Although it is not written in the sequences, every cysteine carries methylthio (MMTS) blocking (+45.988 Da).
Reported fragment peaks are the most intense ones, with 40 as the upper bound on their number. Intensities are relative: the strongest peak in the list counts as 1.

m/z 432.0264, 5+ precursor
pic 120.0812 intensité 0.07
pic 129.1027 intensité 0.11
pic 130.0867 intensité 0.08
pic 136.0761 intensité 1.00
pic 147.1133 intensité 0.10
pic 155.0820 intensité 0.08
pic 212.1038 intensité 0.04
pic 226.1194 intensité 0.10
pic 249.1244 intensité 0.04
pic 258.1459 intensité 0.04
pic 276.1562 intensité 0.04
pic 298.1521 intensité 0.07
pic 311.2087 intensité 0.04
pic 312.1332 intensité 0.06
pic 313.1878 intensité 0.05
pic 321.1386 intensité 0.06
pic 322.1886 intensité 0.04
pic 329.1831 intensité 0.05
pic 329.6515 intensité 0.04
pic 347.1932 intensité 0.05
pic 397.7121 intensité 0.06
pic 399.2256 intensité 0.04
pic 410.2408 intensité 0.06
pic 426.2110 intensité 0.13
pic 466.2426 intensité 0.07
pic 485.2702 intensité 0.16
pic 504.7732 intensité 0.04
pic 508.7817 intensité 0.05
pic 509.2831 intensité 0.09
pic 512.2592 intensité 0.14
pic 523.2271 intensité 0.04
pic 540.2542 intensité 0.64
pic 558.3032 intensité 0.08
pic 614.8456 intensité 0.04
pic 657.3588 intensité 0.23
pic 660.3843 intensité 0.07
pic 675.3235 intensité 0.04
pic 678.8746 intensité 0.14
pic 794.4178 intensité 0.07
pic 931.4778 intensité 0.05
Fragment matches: y1 +K 147.11; y2 +E 276.16; y3 +A 347.19; y6 +PNV 657.36; y6^2 329.18; y7 +H 794.42; y7^2 397.71; y8 +H 931.48; y8^2 466.24; y10^2 +AI 558.30; y11^2 +I 614.85; y13^2 +GA 678.87; y14^3 +P 485.27; b2 +[+26.0157]-RD 298.15; b3 +Q 426.21; b4 +N 540.25; y1-18 129.10; y1-17 130.09; y2-18 258.15; b4-17 523.23; b9-18^2 512.26; PG internal 155.08; PN internal 212.10; PGA internal 226.12; GAIA internal 313.19; AIH internal 322.19; PGAIA internal 410.24; imm(Y) 136.08
Peptide: [+26.0157]-RDQNYPGAIAIHHPNVAEK
Reliability: 0.90
Lower-ranked matches: none
PTMs: an acetaldehyde adduct on the N-terminus | Intensity explained: 86% | From protein: Protease 1 (P15636) | Organism: Achromobacter lyticus

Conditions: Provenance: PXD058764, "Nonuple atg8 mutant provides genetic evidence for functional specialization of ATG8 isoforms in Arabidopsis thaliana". The sample was sourced from Arabidopsis thaliana. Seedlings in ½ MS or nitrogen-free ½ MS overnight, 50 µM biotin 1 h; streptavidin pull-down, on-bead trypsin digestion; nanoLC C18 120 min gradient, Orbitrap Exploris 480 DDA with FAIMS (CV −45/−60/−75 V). Conditions of this sample: strain: Col-0; material: seedlings, 7-day-old; extract: streptavidin pull-down of biotinylated proteins, on-bead trypsin digest. Proteins were cut into peptides with trypsin. The spectra come from Orbitrap Exploris 480, and fragmentation was by HCD.